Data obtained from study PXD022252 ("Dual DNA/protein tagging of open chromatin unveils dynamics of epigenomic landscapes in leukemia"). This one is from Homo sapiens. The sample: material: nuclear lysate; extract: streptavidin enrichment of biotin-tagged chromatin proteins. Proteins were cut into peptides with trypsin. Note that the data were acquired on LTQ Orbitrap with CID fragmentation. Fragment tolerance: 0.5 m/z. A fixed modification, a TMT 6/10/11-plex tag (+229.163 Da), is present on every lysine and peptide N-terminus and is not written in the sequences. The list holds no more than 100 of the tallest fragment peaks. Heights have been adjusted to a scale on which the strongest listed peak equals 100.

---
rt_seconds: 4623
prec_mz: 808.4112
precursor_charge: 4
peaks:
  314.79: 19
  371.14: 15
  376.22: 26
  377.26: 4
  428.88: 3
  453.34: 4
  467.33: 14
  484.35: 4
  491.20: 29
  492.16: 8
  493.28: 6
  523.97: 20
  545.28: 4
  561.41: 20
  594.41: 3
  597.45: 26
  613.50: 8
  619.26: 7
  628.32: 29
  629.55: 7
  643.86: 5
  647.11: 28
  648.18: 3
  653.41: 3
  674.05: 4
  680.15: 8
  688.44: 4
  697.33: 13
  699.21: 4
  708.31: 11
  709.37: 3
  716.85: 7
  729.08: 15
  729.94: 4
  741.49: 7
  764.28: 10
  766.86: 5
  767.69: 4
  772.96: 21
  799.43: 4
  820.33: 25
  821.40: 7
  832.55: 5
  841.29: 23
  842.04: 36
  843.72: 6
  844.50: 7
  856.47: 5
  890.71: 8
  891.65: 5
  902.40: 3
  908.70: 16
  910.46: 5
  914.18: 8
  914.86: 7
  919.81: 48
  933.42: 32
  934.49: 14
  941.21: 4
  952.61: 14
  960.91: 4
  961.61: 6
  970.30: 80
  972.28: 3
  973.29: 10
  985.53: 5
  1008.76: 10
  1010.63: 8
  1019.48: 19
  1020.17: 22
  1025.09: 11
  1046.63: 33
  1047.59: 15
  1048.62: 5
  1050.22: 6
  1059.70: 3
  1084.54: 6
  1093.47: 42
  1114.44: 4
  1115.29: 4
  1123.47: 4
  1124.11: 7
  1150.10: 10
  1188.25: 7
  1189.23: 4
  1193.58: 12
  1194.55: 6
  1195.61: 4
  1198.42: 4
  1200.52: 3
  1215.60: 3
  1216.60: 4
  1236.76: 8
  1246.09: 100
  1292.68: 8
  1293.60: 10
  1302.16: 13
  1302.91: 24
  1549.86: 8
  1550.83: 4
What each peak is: y1 +K 376.22 | y2 +D 491.20 | y3 +H 628.32 | y3++ 314.79 | y4 +I 741.49 | y4++ 371.14 | y5 +D 856.47 | y6 +E 985.53 | y8 +TE 1215.60 | y9++ +A 643.86 | y10++ +E 708.31 | y11++ +E 772.96 | y12++ +H 841.29 | y12+++ 561.41 | y14++ +GV 919.81 | y14+++ 613.50 | y15++ +T 970.30 | y16++ +V 1019.48 | y17++ +F 1093.47 | y17+++ 729.08 | b3 +SVE 545.28 | b5 +GW[Dioxidation] 820.33 | b6 +I 933.42 | b6++ 467.33 | b7 +L 1046.63 | b7++ 523.97 | b8 +F 1193.58 | b8++ 597.45 | b9 +V 1292.68 | b10++ +T 697.33 | b12 +GV 1549.86 | b14++ +HE 908.70 | b15++ +E 973.29 | b16++ +A 1008.76 | b18++ +TE 1123.47 | b19++ +E 1188.25 | b20++ +D 1246.09 | b21++ +I 1302.16 | b22+++ +H 914.18 | b23+++ +D 952.61 | b20-H2O++ 1236.76 | y15+++ or b9++ 647.11 | b21-H2O++ or b21-NH3++ 1293.60 | y1 M+1 377.26 | y2 M+1 492.16 | b5 M+1 821.40 | b6 M+1 934.49 | b7 M+1 1047.59 | b8 M+1 1194.55 | b12 M+1 1550.83
Candidate: SVEGW[Dioxidation]ILFVTGVHEEATEEDIHDK 0.85; or none of these 0.15
Modified residues: dioxidation on W5
Share of listed intensity explained: 74%
Backbone bonds with an ion: 18 of 23
Source protein: RNA-binding protein 8A (RBM8A, Q9Y5S9)